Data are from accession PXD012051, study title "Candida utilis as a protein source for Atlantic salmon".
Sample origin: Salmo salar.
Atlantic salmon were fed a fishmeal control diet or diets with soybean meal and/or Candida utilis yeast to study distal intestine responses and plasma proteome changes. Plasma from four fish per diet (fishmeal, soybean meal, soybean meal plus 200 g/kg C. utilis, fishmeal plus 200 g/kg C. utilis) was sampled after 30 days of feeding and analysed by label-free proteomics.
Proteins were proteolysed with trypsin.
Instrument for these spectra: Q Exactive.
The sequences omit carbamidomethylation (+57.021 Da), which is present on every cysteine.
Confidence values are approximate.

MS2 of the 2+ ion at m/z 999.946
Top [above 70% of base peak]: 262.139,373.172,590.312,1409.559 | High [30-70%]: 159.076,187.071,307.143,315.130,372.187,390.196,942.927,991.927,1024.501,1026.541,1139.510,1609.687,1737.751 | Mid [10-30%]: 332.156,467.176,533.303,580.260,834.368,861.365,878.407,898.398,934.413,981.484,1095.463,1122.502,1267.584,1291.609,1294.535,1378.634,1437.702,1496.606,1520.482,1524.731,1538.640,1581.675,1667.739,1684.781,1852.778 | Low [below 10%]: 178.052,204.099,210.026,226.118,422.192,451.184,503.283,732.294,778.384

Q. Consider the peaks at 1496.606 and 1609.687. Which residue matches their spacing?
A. Measured gap 113.081 versus residue mass 113.084: a match to leucine or isoleucine (L/I).

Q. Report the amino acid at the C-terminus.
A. Lysine, symbol K.

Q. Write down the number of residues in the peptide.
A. Its length is 17 residues.

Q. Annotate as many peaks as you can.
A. {"a2": 159.076, "b2": 187.071, "y2": 262.139, "b3": 315.130, "y3-18": 372.187, "y3-17": 373.172, "y3": 390.196, "y4": 503.283, "y5": 590.312, "b7": 732.294, "y14-17^2": 834.368, "y15-17^2": 898.398, "y8": 1024.501, "y9-17": 1122.502, "y9": 1139.510, "y10": 1267.584, "b11": 1294.535, "b12": 1409.559, "y12": 1437.702, "b13": 1496.606, "y13": 1524.731, "b14": 1609.687, "y14-17": 1667.739, "y14": 1684.781, "b15": 1737.751, "b16": 1852.778}

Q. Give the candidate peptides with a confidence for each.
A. DAQCSGLQDRYDSLQDK
Posterior probability: 99%
Other possibilities: nothing close

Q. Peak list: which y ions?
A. y2, y3, y4, y5, y8, y9, y10, y12, y13 and y14.